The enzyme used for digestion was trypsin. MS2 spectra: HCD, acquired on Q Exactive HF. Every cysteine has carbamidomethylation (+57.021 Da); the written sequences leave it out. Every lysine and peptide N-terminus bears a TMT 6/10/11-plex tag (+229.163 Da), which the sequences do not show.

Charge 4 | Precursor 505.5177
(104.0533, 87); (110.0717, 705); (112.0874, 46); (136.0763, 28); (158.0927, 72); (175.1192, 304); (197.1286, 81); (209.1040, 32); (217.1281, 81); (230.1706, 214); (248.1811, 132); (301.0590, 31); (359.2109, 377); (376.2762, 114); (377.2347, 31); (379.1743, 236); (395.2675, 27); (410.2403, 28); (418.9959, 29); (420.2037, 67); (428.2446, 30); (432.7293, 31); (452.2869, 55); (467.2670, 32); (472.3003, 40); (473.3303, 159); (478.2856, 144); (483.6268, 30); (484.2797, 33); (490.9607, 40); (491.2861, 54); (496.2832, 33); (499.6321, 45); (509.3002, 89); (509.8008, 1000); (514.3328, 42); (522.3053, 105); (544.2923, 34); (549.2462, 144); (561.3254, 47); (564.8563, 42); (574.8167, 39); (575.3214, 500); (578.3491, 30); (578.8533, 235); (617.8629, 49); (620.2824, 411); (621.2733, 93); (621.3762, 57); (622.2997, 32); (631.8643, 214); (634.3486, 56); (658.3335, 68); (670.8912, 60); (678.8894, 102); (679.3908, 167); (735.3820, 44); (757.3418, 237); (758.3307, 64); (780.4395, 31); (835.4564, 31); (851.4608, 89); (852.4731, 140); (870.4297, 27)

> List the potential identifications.
KTTNDMIHAENMR
ID confidence: confident, 99%

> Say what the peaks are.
{"509.8008": "b5^2+", "110.0717": "imm. H", "575.3214": "b6^2+", "620.2824": "y5", "175.1192": "y1", "757.3418": "y6", "379.1743": "y6^2+", "230.1706": "tag ion", "631.8643": "b7^2+", "549.2462": "y4", "104.0533": "imm. M", "158.0927": "y1-NH3", "420.2037": "y3", "452.2869": "b4^2+", "112.0874": "imm. R-NH3", "209.1040": "int. HA", "467.2670": "b8^3+", "395.2675": "b3^2+", "870.4297": "y7"}